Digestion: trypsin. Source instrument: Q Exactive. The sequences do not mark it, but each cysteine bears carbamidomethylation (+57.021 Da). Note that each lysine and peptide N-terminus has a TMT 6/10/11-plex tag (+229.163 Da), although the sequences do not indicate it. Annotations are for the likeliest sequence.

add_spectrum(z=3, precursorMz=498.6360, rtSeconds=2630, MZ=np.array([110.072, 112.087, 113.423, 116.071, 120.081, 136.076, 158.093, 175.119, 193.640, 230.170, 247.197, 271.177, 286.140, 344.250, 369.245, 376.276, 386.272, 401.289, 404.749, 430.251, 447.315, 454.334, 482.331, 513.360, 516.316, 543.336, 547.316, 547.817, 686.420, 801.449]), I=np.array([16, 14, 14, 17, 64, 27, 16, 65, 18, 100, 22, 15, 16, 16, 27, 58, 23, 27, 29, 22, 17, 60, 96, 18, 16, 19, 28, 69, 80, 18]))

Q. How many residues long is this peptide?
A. The peptide is 11 residues long.

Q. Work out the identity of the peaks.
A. {"175.119": "y1", "401.289": "y3", "516.316": "y4", "686.420": "y6", "801.449": "y7", "386.272": "b1", "193.640": "b1(2+)", "404.749": "b5(2+)", "547.316": "b8(2+)", "158.093": "y1-17", "271.177": "y2-17", "482.331": "b2-17", "286.140": "internal DGL", "112.087": "Imm-R-17", "230.170": "intact tag"}

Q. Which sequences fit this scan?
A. {"RIPPDGLDILR": "99%"}

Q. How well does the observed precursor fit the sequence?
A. Calculated m/z 498.6382 implies an error of -4.5 ppm.

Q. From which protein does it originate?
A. Glyoxylate reductase/hydroxypyruvate reductase (grhprb, F1QYH7), residues 37 to 47.